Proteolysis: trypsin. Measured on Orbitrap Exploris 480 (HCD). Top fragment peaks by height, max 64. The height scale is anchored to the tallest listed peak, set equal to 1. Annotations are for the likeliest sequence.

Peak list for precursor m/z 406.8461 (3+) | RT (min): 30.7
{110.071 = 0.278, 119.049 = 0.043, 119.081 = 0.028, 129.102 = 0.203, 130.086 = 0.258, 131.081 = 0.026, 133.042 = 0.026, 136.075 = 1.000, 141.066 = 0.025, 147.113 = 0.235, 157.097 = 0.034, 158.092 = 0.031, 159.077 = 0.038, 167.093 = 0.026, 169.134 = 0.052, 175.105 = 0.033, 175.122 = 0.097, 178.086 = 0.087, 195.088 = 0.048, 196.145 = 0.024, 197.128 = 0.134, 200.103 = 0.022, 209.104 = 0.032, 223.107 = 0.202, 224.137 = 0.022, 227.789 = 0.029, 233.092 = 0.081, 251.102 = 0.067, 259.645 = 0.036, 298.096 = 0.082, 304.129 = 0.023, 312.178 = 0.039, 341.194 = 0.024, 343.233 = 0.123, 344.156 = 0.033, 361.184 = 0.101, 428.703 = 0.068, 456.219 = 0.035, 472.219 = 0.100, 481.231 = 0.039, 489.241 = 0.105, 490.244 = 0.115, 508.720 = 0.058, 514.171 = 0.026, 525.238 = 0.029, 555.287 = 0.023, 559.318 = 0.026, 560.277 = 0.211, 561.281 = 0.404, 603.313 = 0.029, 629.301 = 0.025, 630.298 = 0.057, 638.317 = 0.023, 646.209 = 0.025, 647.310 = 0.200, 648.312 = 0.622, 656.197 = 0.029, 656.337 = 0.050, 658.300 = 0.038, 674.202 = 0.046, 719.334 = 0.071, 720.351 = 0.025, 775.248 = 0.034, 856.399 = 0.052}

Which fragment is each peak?
y1+ at 147.113; y3+ at 343.233; y5+ at 559.318; y6+ at 719.334; y7+ at 856.399; y7++ at 428.703; y8++ at 508.720; y1-H2O+ at 129.102; y1-NH3+ at 130.086; a2+ at 175.105; imm H at 110.071; imm C(cam) at 133.042

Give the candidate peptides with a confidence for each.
{"TTC[Carbamidomethyl]HC[Carbamidomethyl]SEPVK": "99%"}
Likely also present: YSAQGER/2 at m/z 405.69, with b2+ at 251.102; y3+ at 361.184; y4+ at 489.241; y5+ at 560.277; y6+ at 647.310